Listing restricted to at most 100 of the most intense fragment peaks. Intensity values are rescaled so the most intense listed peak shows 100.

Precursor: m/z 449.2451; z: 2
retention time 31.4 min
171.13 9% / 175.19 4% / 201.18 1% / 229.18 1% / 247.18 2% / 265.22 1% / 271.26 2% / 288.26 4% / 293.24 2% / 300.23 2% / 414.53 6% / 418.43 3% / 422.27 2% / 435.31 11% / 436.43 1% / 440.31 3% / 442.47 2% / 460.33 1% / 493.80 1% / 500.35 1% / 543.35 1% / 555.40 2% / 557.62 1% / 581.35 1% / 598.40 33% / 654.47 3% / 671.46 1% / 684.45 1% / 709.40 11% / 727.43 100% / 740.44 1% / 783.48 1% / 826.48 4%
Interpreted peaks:
175.19 y1 +R
288.26 y2 +L
435.31 y3 +F
598.40 y4 +Y
727.43 y5 +E
826.48 y6 +V
171.13 b2 +AV
271.26 y2-NH3
418.43 y3-NH3
709.40 y5-H2O
440.31 prec-H2O^2+
436.43 y3 13C
ID: AVEYFLR
Match probability: 85%
Not ruled out: AVEYFIR 15%
I/L variants: identical fragment masses.
Mods: none
Formula: C43H64N10O11
Precursor mass error: +0.0 ppm
Intensity explained: 84%
Bond coverage: 6 of 6
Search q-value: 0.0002
Stretches of unproven order: none

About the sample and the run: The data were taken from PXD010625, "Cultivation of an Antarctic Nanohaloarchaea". The proteins were cleaved with trypsin. Which instrument? Orbitrap Fusion Lumos. The fragment scans are low resolution (about ±0.5 m/z).